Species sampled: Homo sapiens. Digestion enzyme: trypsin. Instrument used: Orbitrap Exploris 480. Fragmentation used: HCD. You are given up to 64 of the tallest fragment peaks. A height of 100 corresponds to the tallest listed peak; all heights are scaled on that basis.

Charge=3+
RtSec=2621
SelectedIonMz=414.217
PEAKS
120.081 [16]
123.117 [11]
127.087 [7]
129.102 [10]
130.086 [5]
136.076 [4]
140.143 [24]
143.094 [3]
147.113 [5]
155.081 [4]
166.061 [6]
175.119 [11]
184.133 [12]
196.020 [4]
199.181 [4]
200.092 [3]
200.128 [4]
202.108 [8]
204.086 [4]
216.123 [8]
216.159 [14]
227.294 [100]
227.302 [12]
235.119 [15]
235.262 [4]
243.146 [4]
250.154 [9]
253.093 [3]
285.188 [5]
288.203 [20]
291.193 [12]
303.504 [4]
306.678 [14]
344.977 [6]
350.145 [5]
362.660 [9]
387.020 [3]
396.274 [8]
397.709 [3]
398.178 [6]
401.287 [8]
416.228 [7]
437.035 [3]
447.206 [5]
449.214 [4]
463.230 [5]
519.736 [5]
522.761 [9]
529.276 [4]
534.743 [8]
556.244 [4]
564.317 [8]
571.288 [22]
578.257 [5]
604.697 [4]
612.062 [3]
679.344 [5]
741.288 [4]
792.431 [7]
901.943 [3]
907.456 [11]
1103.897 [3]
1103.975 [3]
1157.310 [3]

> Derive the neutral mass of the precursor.
It is 1239.629 Da, since (m/z − 1.00728) × 3 gives that value.

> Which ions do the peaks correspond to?
175.119 (y1 +R), 288.203 (y2 +L), 401.287 (y3 +L), 564.317 (y4 +M(+31.99)), 679.344 (y5 +D), 792.431 (y6 +L), 907.456 (y7 +D), 522.761 (y8 2+ +H), 571.288 (y9 2+ +P), 449.214 (b4)

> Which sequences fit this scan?
VPHDLDM(+31.99)LLR
Assignment confidence: high, 90%

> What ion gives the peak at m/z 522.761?
The identity of the m/z 522.761 peak is y8 2+: the last 8 residues (HDLDMLLR), charge 2+.